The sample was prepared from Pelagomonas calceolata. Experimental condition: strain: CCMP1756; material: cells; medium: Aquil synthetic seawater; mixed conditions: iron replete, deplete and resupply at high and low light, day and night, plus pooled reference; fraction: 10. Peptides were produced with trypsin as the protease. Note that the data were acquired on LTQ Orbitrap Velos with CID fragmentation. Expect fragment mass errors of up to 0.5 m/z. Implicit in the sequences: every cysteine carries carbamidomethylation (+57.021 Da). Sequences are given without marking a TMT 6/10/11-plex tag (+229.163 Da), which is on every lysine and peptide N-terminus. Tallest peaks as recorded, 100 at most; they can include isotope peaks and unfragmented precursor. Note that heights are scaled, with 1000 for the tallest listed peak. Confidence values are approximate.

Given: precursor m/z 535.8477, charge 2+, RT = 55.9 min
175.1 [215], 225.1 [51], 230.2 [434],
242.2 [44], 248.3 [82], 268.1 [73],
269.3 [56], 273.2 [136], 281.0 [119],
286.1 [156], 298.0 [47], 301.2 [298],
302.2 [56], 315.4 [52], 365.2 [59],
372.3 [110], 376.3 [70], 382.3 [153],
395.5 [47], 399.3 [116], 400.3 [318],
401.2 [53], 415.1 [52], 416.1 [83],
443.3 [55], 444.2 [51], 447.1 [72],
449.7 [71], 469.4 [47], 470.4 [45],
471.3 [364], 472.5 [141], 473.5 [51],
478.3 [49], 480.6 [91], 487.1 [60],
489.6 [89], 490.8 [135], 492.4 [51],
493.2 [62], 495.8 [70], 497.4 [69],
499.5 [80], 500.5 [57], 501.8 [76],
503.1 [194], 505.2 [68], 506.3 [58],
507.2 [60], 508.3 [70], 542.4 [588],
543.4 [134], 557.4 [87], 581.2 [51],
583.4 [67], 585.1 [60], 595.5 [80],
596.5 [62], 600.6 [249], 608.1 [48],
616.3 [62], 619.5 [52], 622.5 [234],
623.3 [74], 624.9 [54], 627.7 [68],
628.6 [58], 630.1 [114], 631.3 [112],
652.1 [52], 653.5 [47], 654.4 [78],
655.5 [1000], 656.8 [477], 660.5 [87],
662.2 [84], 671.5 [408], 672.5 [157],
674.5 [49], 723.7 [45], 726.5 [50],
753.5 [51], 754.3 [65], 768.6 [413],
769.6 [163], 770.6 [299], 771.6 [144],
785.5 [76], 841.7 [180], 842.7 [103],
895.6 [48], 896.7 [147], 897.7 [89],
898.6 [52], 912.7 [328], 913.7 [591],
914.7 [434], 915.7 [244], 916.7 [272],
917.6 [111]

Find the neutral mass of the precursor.
Subtract 1.00728 from the m/z and multiply the result by 2: 1069.681 Da.

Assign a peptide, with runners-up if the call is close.
AVAALLQR
How sure: 99%
Runners-up: none

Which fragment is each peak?
* 175.1 = y1
* 600.6 = y5
* 671.5 = y6
* 770.6 = y7
* 301.2 = b1
* 400.3 = b2
* 471.3 = b3
* 542.4 = b4
* 655.5 = b5
* 768.6 = b6
* 896.7 = b7
* 399.3 = y3-17
* 653.5 = y6-18
* 654.4 = y6-17
* 753.5 = y7-17
* 382.3 = b2-18
* 273.2 = a1
* 372.3 = a2
* 443.3 = a3
* 401.2 = b2 M+1
* 472.5 = b3 M+1
* 543.4 = b4 M+1
* 672.5 = y6 M+1
* 769.6 = b6 M+1
* 771.6 = y7 M+1
* 897.7 = b7 M+1

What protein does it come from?
Nucleoporin Nup133/Nup155-like N-terminal domain-containing protein (PCAL00307_LOCUS15629, A0A7S4A0V2), residues 1596 to 1603; number of other genes with the same peptide: 1.

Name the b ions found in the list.
b1, b2, b3, b4, b5, b6 and b7.